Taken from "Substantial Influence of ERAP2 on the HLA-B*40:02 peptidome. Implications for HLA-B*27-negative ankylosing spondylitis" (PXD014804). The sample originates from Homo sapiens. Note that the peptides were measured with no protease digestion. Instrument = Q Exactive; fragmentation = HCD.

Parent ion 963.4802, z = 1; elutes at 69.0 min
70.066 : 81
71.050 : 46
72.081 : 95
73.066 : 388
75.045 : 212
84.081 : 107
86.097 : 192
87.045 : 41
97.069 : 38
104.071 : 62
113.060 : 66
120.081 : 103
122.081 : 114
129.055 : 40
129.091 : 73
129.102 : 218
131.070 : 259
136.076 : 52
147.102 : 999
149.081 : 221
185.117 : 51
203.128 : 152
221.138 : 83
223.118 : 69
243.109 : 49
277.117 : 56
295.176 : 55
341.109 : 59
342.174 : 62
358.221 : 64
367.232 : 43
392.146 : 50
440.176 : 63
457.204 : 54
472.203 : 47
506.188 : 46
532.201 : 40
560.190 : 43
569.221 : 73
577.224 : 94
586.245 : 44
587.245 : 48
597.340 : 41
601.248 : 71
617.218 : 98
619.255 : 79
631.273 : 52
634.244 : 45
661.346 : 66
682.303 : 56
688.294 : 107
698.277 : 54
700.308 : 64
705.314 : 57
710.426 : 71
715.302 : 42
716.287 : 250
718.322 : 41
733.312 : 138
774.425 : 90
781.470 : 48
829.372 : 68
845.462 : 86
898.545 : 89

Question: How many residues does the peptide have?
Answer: Its length is 9 residues.

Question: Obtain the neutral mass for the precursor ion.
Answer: The value is 962.473 Da, the product of (m/z − 1.00728) and 1.

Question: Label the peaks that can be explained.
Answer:
277.117  b2
392.146  b3
506.188  b4
577.224  b5
634.244  b6
733.312  b7
617.218  b6-NH3
715.302  b7-H2O
716.287  b7-NH3
829.372  b8-NH3
705.314  a7
243.109  int NAG
342.174  int NAGV
72.081  imm(V)
86.097  imm(L/I)
120.081  imm(F)

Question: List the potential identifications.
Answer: FEDNAGVIV - 0.99

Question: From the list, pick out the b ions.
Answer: b2, b3, b4, b5, b6 and b7.